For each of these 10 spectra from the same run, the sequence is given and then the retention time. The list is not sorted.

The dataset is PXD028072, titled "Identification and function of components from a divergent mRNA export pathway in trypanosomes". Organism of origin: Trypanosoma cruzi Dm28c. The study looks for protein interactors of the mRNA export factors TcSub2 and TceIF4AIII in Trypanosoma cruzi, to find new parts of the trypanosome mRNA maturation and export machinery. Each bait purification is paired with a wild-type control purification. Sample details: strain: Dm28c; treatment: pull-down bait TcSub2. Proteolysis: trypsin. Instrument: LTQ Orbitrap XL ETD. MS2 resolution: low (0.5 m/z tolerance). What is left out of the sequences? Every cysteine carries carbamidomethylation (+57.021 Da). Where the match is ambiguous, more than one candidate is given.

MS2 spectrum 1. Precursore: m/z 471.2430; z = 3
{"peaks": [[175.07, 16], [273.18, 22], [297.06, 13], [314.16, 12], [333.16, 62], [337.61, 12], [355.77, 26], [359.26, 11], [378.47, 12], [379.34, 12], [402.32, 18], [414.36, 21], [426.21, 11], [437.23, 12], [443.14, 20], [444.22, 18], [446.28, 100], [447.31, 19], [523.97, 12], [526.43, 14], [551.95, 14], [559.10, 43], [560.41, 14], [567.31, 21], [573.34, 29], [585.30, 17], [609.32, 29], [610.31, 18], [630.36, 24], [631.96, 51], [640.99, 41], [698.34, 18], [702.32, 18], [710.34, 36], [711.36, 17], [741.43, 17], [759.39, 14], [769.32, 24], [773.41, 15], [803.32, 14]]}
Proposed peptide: MKEIAETYLGEK
Confidence: 99%
Fragment ions: 333.16: y3; 355.77: y6++; 402.32: b7++; 446.28: y4; 447.31: y4 13C; 573.34: b5; 609.32: y5; 631.96: y11-H2O++; 640.99: y11++; 702.32: b6; 710.34: y6; 711.36: y6 13C; 803.32: b7
Retention time: 39.1 min

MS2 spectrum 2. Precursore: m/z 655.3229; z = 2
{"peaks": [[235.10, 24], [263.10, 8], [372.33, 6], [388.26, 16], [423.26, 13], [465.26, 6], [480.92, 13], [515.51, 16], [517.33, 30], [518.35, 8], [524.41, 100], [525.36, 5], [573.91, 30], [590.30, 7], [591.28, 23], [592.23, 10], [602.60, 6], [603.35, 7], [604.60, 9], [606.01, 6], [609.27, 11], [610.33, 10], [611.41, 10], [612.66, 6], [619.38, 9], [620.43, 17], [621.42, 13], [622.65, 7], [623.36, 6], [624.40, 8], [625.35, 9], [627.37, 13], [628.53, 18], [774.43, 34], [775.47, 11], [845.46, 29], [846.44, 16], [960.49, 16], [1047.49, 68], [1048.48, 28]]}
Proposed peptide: YVSDAEKENVR
Confidence: 99%
Fragment ions: 235.10: a2; 263.10: b2; 388.26: y3; 423.26: y7++; 465.26: b4; 480.92: y8++; 517.33: y4; 524.41: y9++; 573.91: y10++; 627.37: y5-H2O; 774.43: y6; 775.47: y6 13C; 845.46: y7; 846.44: y7 13C; 960.49: y8; 1047.49: y9; 1048.48: y9 13C
Retention time: 24.3 min

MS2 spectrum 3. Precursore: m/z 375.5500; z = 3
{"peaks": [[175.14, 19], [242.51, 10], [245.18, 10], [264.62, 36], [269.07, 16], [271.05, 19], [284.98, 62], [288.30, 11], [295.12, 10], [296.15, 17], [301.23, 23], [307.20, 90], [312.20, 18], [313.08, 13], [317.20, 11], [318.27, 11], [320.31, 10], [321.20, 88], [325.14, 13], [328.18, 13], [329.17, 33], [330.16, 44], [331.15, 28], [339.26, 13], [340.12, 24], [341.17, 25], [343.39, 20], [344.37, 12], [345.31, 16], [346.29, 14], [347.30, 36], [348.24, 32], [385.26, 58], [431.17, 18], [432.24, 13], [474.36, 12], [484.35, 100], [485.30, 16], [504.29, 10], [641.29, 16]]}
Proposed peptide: RCNPIVPLR
Confidence: 99%
Fragment ions: 175.14: y1; 264.62: b4++; 288.30: y2; 312.20: b5-H2O++; 317.20: b2; 321.20: b5++; 385.26: y3; 431.17: b3; 484.35: y4; 485.30: y4 13C; 641.29: b5
Retention time: 34.9 min

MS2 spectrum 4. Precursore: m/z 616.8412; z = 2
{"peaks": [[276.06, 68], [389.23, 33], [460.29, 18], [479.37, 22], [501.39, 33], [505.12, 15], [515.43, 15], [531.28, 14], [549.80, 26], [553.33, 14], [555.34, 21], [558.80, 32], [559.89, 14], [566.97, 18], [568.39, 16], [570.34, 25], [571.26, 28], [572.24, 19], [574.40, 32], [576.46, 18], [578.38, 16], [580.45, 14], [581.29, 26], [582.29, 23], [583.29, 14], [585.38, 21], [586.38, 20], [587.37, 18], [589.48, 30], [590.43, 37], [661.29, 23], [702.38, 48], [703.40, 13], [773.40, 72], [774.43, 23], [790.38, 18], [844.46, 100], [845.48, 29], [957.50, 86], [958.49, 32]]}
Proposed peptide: FQIAAQNAITR
Confidence: 99%
Fragment ions: 276.06: y2 or b2; 389.23: y3 or b3; 460.29: y4 or b4; 479.37: y9++; 531.28: b5; 574.40: y5; 702.38: y6; 703.40: y6 13C; 773.40: y7; 774.43: y7 13C; 844.46: y8; 845.48: y8 13C; 957.50: y9; 958.49: y9 13C
Retention time: 43.5 min

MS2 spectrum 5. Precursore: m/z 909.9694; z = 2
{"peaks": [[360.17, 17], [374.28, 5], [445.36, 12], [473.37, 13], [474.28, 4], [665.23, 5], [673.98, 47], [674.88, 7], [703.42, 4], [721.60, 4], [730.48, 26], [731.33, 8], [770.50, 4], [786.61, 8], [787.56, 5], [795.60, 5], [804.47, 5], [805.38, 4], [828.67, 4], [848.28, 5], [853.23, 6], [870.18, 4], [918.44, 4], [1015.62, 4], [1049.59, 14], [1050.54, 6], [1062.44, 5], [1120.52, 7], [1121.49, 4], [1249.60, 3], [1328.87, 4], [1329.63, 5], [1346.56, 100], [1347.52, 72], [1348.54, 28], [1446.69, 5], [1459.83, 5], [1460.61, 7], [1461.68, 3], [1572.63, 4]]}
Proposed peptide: FVILPEAMNTDDVLNK
Confidence: 99%
Fragment ions: 360.17: b3; 374.28: y3; 445.36: a4; 473.37: y4 or b4; 673.98: y12++; 703.42: y6; 730.48: y13++; 770.50: b7; 804.47: y7; 918.44: y8; 1015.62: b9; 1049.59: y9; 1050.54: y9 13C; 1120.52: y10; 1121.49: y10 13C; 1249.60: y11; 1346.56: y12; 1347.52: y12 13C; 1459.83: y13
Retention time: 63.5 min

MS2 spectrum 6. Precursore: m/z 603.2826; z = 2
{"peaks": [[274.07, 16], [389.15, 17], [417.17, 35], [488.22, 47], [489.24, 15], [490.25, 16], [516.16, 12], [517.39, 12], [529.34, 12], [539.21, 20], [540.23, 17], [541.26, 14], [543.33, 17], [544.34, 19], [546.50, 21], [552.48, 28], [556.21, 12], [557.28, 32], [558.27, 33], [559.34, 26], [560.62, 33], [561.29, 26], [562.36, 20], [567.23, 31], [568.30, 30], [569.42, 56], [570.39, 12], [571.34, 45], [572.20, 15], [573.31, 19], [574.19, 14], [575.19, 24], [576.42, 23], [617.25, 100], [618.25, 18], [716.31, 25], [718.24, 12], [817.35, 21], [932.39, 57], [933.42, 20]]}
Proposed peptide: LCDTVEAGQGR
Confidence: 99%
Fragment ions: 274.07: b2; 389.15: b3; 417.17: y4; 488.22: y5; 489.24: y5 13C; 490.25: b4; 617.25: y6; 618.25: y6 13C; 716.31: y7; 718.24: b6; 817.35: y8; 932.39: y9; 933.42: y9 13C
Retention time: 29.4 min

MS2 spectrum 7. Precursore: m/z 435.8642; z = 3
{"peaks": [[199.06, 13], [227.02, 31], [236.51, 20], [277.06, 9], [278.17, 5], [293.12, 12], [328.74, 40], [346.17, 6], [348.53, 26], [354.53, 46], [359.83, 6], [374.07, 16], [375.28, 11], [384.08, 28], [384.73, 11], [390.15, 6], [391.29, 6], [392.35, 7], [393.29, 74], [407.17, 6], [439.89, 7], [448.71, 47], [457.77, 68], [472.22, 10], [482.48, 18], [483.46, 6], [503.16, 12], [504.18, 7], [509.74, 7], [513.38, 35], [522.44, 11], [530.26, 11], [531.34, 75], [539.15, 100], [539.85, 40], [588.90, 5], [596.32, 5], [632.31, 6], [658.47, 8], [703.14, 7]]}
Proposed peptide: EDFEEAIGHMK
Confidence: 99%
Fragment ions: 227.02: b2-H2O; 293.12: y5++; 328.74: y6++; 354.53: y9+++; 374.07: b3-H2O; 393.29: y7++; 457.77: y8++; 472.22: y4; 503.16: b4-H2O; 522.44: y9-H2O++; 531.34: y9++; 588.90: y10++; 632.31: b5-H2O
Retention time: 45.2 min

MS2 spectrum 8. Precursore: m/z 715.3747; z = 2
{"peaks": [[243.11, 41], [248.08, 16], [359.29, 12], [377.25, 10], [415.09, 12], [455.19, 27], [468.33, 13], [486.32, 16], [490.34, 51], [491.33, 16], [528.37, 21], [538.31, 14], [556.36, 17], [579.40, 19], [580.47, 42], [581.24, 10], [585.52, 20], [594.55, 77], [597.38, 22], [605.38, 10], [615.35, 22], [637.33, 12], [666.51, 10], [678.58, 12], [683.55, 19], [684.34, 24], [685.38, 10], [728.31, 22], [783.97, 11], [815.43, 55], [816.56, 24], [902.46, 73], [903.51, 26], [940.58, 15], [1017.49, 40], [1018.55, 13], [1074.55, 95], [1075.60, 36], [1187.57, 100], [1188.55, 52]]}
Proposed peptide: IELGDSLPDLETK
Confidence: 99%
Fragment ions: 243.11: b2; 248.08: y2; 377.25: y3; 490.34: y4; 491.33: y4 13C; 528.37: b5; 594.55: y11++; 605.38: y5; 615.35: b6; 684.34: y6-H2O; 685.38: y6-H2O 13C; 728.31: b7; 815.43: y7; 816.56: y7 13C; 902.46: y8; 903.51: y8 13C; 940.58: b9; 1017.49: y9; 1018.55: y9 13C; 1074.55: y10; 1075.60: y10 13C; 1187.57: y11; 1188.55: y11 13C
Retention time: 56.5 min

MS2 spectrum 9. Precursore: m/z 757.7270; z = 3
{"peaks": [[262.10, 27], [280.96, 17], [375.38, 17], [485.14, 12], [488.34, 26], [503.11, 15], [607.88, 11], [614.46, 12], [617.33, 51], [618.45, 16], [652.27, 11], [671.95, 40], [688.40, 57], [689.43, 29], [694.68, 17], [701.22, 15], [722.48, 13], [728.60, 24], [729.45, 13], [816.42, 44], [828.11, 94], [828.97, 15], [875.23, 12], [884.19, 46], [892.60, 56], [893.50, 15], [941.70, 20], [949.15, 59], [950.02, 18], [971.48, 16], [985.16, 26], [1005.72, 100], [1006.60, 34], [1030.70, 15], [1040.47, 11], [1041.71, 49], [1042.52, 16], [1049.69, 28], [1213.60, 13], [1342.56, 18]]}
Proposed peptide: (ac)-M(ox)LSDPVNRLEELQAELLSR
Confidence: 99%
Fragment ions: 262.10: y2; 375.38: y3; 488.34: y4; 617.33: y5; 618.45: y5 13C; 671.95: b11++; 688.40: y6; 689.43: y6 13C; 694.68: y18+++; 701.22: b6; 728.60: b12++; 816.42: y7; 828.11: b14++; 884.19: y15++; 892.60: b15++; 941.70: y16++; 949.15: b16++; 971.48: b8; 985.16: y17++; 1005.72: b17++; 1041.71: y18++; 1213.60: b10; 1342.56: b11
Retention time: 76.4 min

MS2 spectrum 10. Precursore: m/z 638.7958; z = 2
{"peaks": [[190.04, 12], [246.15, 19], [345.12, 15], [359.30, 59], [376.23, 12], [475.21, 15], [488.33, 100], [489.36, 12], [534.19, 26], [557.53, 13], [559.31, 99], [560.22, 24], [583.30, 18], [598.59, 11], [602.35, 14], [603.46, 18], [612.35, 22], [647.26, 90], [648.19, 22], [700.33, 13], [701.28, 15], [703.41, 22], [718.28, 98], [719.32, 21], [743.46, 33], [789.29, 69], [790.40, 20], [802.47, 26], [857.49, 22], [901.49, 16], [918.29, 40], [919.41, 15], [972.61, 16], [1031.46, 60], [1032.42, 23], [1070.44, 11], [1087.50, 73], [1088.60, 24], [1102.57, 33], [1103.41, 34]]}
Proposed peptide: (ac)-M(ox)DDNLAAEIAR
Confidence: 99%
Fragment ions: 190.04: b1; 246.15: y2; 359.30: y3; 488.33: y4; 489.36: y4 13C; 534.19: b4; 559.31: y5; 560.22: y5 13C; 612.35: y6-H2O; 647.26: b5; 648.19: b5 13C; 700.33: b6-H2O; 701.28: b6-NH3; 718.28: b6; 719.32: b6 13C; 743.46: y7; 789.29: b7; 790.40: b7 13C; 857.49: y8; 918.29: b8; 919.41: b8 13C; 972.61: y9; 1031.46: b9; 1032.42: b9 13C; 1070.44: y10-NH3; 1087.50: y10; 1088.60: y10 13C; 1102.57: b10
Retention time: 55.3 min